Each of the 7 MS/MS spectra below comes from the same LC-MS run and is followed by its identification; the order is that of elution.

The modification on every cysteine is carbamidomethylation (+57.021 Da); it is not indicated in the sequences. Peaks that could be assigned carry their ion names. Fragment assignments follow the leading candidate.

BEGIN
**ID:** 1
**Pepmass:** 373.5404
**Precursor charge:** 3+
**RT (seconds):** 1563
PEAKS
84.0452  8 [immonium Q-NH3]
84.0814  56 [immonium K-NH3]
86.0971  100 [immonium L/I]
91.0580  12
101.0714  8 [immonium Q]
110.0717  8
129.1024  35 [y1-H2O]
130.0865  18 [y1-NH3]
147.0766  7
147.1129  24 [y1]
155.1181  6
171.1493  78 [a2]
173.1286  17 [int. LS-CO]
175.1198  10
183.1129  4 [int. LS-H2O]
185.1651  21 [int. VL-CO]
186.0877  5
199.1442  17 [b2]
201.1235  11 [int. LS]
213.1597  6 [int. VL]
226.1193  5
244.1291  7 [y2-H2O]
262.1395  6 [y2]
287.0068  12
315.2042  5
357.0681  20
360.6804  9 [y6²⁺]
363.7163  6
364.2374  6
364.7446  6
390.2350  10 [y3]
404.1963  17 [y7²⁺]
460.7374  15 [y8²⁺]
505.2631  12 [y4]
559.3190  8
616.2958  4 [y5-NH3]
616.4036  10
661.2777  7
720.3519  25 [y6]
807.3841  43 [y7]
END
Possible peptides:
1) VVLSSQDKDK (confidence 0.99)

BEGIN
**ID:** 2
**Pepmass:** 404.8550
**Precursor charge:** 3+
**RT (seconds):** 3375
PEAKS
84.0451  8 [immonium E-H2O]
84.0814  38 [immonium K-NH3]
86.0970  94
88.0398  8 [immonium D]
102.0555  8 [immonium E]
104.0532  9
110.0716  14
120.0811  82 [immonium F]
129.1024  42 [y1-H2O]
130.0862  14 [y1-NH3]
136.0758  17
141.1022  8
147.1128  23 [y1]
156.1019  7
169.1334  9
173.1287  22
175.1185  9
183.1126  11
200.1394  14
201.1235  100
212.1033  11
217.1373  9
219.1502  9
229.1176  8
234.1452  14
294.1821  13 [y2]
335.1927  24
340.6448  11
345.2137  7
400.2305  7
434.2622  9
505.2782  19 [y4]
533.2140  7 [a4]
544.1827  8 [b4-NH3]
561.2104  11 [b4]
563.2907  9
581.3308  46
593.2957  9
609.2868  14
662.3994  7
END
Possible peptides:
1) CDREFPNFK (confidence 0.99)

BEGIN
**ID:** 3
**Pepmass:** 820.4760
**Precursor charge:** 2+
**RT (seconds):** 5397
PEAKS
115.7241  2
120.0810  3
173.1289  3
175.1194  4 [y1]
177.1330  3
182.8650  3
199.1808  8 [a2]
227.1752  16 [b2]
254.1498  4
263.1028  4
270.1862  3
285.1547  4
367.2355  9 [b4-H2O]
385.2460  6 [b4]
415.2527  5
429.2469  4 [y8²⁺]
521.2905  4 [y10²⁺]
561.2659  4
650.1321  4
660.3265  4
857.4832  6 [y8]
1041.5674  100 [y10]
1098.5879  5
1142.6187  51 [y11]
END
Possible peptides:
1) LLASITPSPSGQSIIR (confidence 0.90)

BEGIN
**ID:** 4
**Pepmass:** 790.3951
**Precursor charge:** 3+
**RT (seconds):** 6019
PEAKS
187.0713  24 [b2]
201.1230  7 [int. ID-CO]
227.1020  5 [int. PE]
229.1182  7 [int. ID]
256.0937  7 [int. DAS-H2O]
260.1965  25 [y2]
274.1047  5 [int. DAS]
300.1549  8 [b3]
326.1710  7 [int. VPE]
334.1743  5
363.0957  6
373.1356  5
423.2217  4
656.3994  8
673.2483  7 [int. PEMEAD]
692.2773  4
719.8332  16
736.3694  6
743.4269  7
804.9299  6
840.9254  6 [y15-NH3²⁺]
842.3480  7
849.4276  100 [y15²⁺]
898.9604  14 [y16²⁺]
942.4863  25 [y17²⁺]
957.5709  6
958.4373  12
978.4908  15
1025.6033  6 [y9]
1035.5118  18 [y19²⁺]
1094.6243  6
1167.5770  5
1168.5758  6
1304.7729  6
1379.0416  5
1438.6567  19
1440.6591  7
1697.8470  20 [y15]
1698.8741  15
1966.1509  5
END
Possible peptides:
1) GEIDASVPEMEADLRGPQVDIK (confidence 0.90)
Further peaks fit a co-eluting peptide: CSDAAGYPHATHDLEGPPLDAYSIQGQHTISPLDLAK, charge 5, m/z 789.98; its peaks: b3 363.0957, y6 656.3994, y7 743.4269, y10 1094.6243

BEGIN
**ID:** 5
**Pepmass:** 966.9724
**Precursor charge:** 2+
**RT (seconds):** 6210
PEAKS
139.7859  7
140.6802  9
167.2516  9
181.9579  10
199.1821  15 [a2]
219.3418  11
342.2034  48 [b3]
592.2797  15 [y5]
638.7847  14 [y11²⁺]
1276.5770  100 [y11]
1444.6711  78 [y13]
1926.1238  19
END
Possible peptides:
1) LLDFPAPVCAQEGLSCR (confidence 0.90)

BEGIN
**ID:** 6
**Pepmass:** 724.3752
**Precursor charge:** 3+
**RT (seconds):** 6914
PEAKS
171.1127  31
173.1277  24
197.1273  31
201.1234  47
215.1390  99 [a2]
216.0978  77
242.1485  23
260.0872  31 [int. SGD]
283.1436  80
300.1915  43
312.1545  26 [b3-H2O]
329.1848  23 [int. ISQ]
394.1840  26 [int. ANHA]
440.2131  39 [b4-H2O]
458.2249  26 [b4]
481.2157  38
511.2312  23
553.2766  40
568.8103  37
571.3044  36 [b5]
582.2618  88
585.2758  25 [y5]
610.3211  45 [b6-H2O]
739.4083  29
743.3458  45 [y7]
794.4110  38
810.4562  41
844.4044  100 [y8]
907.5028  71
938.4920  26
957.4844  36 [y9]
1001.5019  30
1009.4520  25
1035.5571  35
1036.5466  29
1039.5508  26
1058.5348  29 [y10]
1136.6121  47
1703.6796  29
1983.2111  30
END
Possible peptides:
1) EISQLGISGDITLTSANHAMI (confidence 0.90)

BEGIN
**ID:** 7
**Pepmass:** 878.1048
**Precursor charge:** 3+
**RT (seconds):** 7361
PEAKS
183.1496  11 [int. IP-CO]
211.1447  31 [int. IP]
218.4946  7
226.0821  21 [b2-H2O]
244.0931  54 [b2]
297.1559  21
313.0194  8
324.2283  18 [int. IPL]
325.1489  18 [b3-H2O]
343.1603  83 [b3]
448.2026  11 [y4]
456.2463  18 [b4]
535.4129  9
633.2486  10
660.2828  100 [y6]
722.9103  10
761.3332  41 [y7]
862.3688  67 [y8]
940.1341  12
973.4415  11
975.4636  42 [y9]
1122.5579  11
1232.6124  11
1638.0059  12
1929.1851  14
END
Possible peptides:
1) ENVIPLLVTSNSDQFLTTPDGDEK (confidence 0.90)

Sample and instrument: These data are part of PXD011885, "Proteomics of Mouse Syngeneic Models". Source species: Mus musculus. Ten commonly used mouse syngeneic tumor models were characterised by proteomics, alongside genomics and transcriptomics, to compare them with human tumors for immuno-oncology model selection. Cells grown in vitro and tumors grown in immunocompetent strain-matched mice were split into membrane-enriched and soluble fractions. These runs are membrane fractions, one per model. Experimental condition: strain: LLCsr; tumor type: lung cancer; extract: membrane-enriched fraction. The proteins underwent trypsin digestion. MS2 spectra: HCD, acquired on Q Exactive.